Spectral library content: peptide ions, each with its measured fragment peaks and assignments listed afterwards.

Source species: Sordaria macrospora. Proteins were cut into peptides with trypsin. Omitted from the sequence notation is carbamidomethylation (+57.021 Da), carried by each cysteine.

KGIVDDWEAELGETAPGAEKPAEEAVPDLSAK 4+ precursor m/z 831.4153
240.134/4.38
252.098/1.58
270.109/11.93 = GET-H2O internal
288.119/3.05 = GET internal
300.155/3.22 = ELG internal
305.182/5.36 = y3
326.171/1.91 = PDL internal
341.146/2.07
355.161/17.94 = PGAE internal
383.192/4.63 = AVPD internal
395.194/1.54
398.276/3.01 = b4
413.202/2.31 = PDLS internal
418.265/11.96 = y4
483.256/19.59 = PGAEK internal
498.219/2.67 = PAEEA internal
513.310/2.16 = b5
554.297/1.83
597.290/3.20 = PAEEAV internal
612.335/1.89 = y6-H2O
628.330/2.38 = b6
630.347/48.07 = y6
653.325/2.97
725.376/1.84
729.417/5.22 = y7
772.876/1.57
780.389/2.49
800.453/4.60 = y8
814.405/7.30 = b7
909.428/4.67
929.492/3.84 = y9
941.982/3.08
943.452/18.57 = b8
980.469/10.55
997.491/1.59
1014.486/24.32 = b9
1035.013/1.64
1051.531/2.67
1058.530/2.36 = y10
1079.538/20.62
1115.548/2.37
1125.519/3.26 = b10-H2O
1129.567/2.06 = y11
1143.531/64.40 = b10
1150.570/2.17
1226.629/48.00 = y12
1256.614/24.72 = b11
1291.620/3.55
1313.634/10.46 = b12
1354.721/5.94 = y13
1443.683/3.81
1508.702/2.02
1525.718/4.28 = b14-H2O
1611.825/6.09 = y16
1614.753/3.38 = b15
1616.774/2.14
1691.865/3.31 = y17-NH3
1708.875/100.00 = y17
1779.915/11.71 = y18
1880.968/7.76 = y19
2009.991/4.66 = y20
2050.014/3.46 = y21-NH3
2067.024/20.73 = y21
2180.089/1.73 = y22
Confidence: firm, 99%

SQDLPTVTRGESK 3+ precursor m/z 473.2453
102.055/23.01 = immonium E
105.066/92.82
110.071/15.10
120.081/42.68
129.102/72.75 = y1-H2O
130.086/8.10 = y1-NH3
136.075/6.20
141.102/29.10
147.113/17.90 = y1
164.034/10.14
169.097/33.37
175.119/15.88
181.061/47.12
187.108/100.00
199.071/16.86 = b2-NH3
201.087/8.44
201.123/12.79
216.098/71.73 = b2
230.150/9.69
234.146/14.86 = y2
240.134/29.96
285.134/5.37
301.789/5.47
309.190/7.37
315.203/6.27
331.124/7.09 = b3
359.204/9.07
369.177/27.95
373.192/18.51
380.213/11.88
384.207/8.30
401.545/21.78
402.860/5.53
404.265/5.90
417.733/21.04
424.194/8.15
427.265/8.65
430.238/12.14 = y8-H2O++
451.887/7.08
455.225/22.47
489.182/8.92
520.261/12.60
553.287/6.41
569.815/7.99
583.330/8.15
584.355/13.96
601.816/22.42 = y11++
625.304/7.37
648.352/21.75
677.356/11.37 = y6
720.352/10.25
741.373/9.29 = b7
770.450/13.13
776.423/8.56 = y7
834.454/28.88
848.438/5.86
866.433/5.63
870.413/9.61
877.463/13.60 = y8
952.522/15.56
974.520/84.33 = y9
1016.517/14.54
1034.522/6.37
1181.645/9.56
Confidence: good, 90%

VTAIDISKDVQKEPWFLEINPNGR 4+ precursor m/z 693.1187
197.129/6.07
201.123/27.91 = b2
203.103/7.71
215.139/6.96 = LE-CO internal
222.122/6.85 = y4++
228.135/5.01 = VQ internal
229.118/4.07 = ID internal
231.098/3.92
233.165/4.80
243.134/6.67 = LE internal
254.150/26.73 = b3-H2O
256.145/10.15 = PW-CO internal
272.159/7.71 = b3
284.139/20.58 = PW internal
300.155/11.30 = AID internal
357.250/6.13 = a4
370.247/4.09
383.198/2.88
385.244/3.88 = b4
401.204/5.60 = TAID internal
426.211/7.81 = y4-NH3
431.207/12.35 = PWF internal
443.236/100.00 = y4
500.272/7.43 = b5
540.255/8.76 = y5-NH3
557.278/71.53 = y5
563.312/19.24
567.384/10.10
568.245/16.02
670.363/50.78 = y6
672.359/8.56
673.333/6.12 = PWFLE internal
676.390/11.36
747.437/16.50
748.429/10.13
781.390/6.09 = y7-H2O
782.384/7.73 = y7-NH3
785.492/3.42
799.404/55.76 = y7
818.473/25.93
819.466/3.92
855.451/3.28
857.789/3.01
891.458/5.04
912.485/40.72 = y8
915.471/3.16
930.467/4.90
931.530/2.88
932.554/3.09
943.504/9.54 = b9
1042.547/13.49
1059.562/23.93 = y9
1171.627/5.09
1228.644/3.77
1246.616/8.91
1342.700/10.36 = y11
1343.690/17.10
1344.666/8.47
1358.710/5.50
1472.721/3.23
1473.715/5.32
1488.738/6.02
1944.001/7.48
2101.085/6.88
Confidence: firm, 99%